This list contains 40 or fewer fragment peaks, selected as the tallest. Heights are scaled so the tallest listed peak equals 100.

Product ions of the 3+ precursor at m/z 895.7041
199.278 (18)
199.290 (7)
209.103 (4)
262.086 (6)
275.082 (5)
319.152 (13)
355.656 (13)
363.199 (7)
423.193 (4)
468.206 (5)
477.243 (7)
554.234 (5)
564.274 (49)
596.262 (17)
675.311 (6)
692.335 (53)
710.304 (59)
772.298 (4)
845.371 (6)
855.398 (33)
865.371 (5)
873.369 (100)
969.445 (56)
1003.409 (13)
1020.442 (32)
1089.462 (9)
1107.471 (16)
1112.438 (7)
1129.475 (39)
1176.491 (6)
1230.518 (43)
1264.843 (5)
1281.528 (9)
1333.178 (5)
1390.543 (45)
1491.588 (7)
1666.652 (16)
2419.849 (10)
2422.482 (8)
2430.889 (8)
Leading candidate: HAQMQNYFSSTC(+57.02)TC(+57.02)NYQSNSTR (99%)
Modified residues: carbamidomethylation on C12 and carbamidomethylation on C14 | Formula: C108H161N35O40S3 | Mass error: +3.8 ppm | Intensity explained: 87% | Bond coverage: 17 of 21 | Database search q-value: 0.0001 | Source protein: PP-loop family protein (FUT82_07090, A0A0B7H2A7) | Position in protein: 180-201 | Order not shown by the fragments: H1-A2, Q3-M4, S20-R22
Explained peaks: 209.103 b2, 262.086 int TC(+57.02), 275.082 int C(+57.02)N, 319.152 b3-H2O, 355.656 b6^2+, 363.199 y3, 468.206 b4, 477.243 y4, 554.234 b9^2+, 564.274 y5, 596.262 b5, 675.311 y6-NH3, 692.335 y6, 710.304 b6, 845.371 a7, 855.398 y7, 873.369 b7, 969.445 y8, 1003.409 b8-NH3, 1020.442 b8, 1089.462 b9-H2O, 1107.471 b9, 1112.438 y9-NH3, 1129.475 y9, 1176.491 b10-H2O, 1230.518 y10, 1390.543 y11, 1491.588 y12

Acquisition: Experimental condition: organism: Treponema phagedenis; material: cell pellet. Proteins were cut into peptides with trypsin. The instrument was Q Exactive.